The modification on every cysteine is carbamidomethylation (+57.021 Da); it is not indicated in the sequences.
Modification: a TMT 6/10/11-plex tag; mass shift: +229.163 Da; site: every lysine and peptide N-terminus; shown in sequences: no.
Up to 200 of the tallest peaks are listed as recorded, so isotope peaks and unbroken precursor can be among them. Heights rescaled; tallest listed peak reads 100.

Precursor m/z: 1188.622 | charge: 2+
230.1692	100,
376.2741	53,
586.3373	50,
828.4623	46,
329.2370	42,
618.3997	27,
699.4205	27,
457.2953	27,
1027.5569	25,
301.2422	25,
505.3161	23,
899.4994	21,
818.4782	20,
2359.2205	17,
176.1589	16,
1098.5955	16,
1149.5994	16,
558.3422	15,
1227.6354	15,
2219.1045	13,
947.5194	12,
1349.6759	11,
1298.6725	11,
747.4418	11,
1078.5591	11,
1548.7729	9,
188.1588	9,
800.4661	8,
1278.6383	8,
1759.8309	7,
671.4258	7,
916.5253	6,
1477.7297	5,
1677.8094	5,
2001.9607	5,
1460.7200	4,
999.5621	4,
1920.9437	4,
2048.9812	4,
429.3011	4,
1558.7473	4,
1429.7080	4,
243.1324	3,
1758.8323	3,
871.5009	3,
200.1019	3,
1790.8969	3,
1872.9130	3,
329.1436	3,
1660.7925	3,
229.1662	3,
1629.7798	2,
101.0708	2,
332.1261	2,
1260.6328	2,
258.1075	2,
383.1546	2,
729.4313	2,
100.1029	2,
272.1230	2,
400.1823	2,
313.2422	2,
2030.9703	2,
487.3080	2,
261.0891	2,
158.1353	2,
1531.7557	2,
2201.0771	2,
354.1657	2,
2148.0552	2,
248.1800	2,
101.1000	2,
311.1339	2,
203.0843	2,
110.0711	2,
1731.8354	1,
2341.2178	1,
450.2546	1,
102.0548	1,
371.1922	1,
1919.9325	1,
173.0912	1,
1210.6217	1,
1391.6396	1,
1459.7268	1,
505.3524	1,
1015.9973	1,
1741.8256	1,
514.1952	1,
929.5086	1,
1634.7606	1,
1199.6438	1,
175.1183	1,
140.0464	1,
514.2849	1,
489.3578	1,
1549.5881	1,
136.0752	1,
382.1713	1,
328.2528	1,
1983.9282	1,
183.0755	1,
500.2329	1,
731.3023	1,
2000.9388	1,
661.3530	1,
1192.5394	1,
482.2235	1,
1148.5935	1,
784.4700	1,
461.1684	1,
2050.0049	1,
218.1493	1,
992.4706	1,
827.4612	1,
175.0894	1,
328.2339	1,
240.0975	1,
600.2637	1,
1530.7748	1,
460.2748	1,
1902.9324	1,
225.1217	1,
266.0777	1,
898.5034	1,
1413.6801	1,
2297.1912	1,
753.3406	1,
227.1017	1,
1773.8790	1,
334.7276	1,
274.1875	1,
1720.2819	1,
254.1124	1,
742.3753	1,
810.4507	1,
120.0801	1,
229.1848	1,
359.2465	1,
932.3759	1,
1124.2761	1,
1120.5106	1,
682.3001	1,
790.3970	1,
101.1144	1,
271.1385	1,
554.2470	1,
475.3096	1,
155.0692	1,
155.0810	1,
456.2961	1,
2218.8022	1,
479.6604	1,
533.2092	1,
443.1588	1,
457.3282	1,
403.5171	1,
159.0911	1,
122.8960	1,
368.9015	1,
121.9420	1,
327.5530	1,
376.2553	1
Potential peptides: {"VQELEAQAEAMEAELEK": 0.99}
Modifications: only the fixed ones
Molecular formula: C96[13C]8H172N22[15N]2O36S
Monoisotopic mass: 2375.2296 Da
Explained intensity: 81%
Backbone bonds with an ion: 16 of 16
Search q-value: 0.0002
Source protein: Tropomyosin (NEMVEDRAFT_v1g237239, Q6S5G5)
Position in protein: 204-220
Observed mass: 2375.229 Da
Stretches of unproven order: none
Labelled peaks: 101.07 imm(Q), 102.05 imm(E), 175.09 int AM-CO, 200.10 int AQ, 203.08 int AM, 225.12 int EL-H2O, 230.17 cleaved tag, 240.10 int QE-H2O, 243.13 int EL, 254.11 int AEA-H2O, 258.11 int QE, 261.09 int ME, 271.14 int AQA, 272.12 int AEA, 301.24 a_1, 311.13 int EAQ-H2O, 329.14 int EAQ, 329.24 b_1, 332.13 int EAM, 359.25 y_1-NH3, 371.19 int QEL, 376.27 y_1, 400.18 int EAQA, 429.30 a_2, 457.30 b_2, 461.17 int EAME, 487.31 y_2-H2O, 500.23 int QELE, 505.32 y_2, 558.34 a_3, 586.34 b_3, 618.40 y_3, 671.43 a_4, 699.42 b_4, 729.43 y_4-H2O, 747.44 y_4, 800.47 y_5-H2O, 810.45 b_5-H2O, 818.48 y_5, 828.46 b_5, 871.50 a_6, 899.50 b_6, 929.51 y_6-H2O, 947.52 y_6, 999.56 a_7, 1016.00 y_16-NH3(2+), 1027.56 b_7, 1078.56 y_7, 1098.60 b_8, 1149.60 y_8, 1199.64 a_9, 1227.64 b_9, 1260.63 y_9-H2O, 1278.64 y_9, 1298.67 b_10, 1349.68 y_10, 1429.71 b_11, 1459.73 y_11-H2O, 1460.72 y_11-NH3, 1477.73 y_11, 1531.76 y_12-NH3, 1548.77 y_12, 1558.75 b_12, 1629.78 b_13, 1660.79 y_13-NH3, 1677.81 y_13, 1758.83 b_14, 1773.88 y_14-NH3, 1790.90 y_14, 1919.93 y_15, 1983.93 b_16-NH3, 2030.97 y_16-NH3

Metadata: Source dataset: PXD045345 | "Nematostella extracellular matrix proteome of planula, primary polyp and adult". This one is from Nematostella vectensis. Recorded for this sample: material: decellularized mesoglea (extracellular matrix). Digest: trypsin. Tandem mass spectra were obtained on Q Exactive.